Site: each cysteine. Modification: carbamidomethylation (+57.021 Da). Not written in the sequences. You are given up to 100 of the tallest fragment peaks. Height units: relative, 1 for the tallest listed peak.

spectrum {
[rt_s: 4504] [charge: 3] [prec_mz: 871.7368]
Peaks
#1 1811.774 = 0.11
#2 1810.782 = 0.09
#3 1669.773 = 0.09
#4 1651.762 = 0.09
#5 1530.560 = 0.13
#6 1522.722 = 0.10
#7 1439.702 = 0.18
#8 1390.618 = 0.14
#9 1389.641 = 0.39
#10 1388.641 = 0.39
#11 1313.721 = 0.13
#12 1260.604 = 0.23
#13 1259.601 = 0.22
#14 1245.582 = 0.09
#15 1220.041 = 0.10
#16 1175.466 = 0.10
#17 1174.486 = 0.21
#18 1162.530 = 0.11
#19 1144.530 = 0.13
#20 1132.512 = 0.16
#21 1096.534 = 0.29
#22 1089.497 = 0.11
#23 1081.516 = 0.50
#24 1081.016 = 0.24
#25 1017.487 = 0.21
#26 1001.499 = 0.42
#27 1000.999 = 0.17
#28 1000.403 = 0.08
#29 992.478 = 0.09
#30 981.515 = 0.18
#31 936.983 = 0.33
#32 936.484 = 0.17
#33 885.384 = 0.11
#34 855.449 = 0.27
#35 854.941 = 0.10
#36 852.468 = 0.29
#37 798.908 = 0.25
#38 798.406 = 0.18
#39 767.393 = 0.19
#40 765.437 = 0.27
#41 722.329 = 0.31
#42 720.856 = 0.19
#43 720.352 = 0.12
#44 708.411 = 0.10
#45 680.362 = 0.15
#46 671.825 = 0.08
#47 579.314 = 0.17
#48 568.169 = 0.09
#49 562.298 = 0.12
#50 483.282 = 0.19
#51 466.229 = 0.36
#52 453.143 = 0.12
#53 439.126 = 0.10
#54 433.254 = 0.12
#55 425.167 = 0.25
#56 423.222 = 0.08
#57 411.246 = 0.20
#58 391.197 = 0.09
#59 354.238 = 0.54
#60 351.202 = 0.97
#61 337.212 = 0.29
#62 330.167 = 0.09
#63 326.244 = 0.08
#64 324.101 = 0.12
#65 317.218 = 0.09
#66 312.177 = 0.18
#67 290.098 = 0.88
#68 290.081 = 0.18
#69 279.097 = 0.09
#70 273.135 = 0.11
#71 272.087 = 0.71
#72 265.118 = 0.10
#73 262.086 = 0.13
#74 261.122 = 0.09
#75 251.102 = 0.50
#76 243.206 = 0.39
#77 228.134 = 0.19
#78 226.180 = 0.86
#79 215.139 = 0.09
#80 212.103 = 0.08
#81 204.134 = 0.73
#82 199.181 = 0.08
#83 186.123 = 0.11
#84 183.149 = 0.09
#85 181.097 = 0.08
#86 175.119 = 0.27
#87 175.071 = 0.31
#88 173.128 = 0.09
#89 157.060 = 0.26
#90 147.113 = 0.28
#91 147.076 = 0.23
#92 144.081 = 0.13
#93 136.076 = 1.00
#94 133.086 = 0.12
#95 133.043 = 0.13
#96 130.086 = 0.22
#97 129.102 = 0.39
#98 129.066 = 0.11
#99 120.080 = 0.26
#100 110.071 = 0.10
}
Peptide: SSDYCEYLRPPIDSYSTLDFGK
Confidence: high
Molecular formula: C116H169N27O40S; Theoretical neutral mass: 2612.1741 Da; Mass error: +5.5 ppm; Explained intensity: 56%; Bond coverage: 18 of 21
Peak labels: y1 (147.11); y2 (204.13); y3 (351.20); y4 (466.23); y5 (579.31); y6 (680.36); y7 (767.39); y9 (1017.49); y10 (1132.51); y12 2+ (671.83); y13 (1439.70); y13 2+ (720.35); y14 2+ (798.41); y15 2+ (854.94); y16 2+ (936.48); y17 2+ (1001.00); y18 2+ (1081.02); b2 (175.07); b3 (290.10); b9 (1174.49); y1-H2O (129.10); y1-NH3 (130.09); y2-H2O (186.12); y17-NH3 2+ (992.48); b2-H2O (157.06); b3-H2O (272.09); a2 (147.08); int. TL (215.14); int. SY (251.10); int. CE-CO (262.09); int. DY (279.10); int. CE (290.08); int. YC (324.10); int. TLD (330.17); int. PPID (423.22); int. YLR (433.25); int. DYC (439.13); int. YCE (453.14); int. EYLR (562.30); int. DYCE (568.17); imm F (120.08); imm C(cam) (133.04); imm Y (136.08); y13 2+ 13C (720.86); y14 2+ 13C (798.91); y16 2+ 13C (936.98); y18 2+ 13C (1081.52)

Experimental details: This one is from Homo sapiens. Recorded for this sample: clinical group: histologically normal; time: adult; material: B cells; extract: basic reversed-phase peptide fractionation; method: basic reversed-phase fractionation, LTQ Orbitrap Elite; fraction: 16. Proteolysis was carried out with trypsin. The technique used to fragment the peptides was HCD.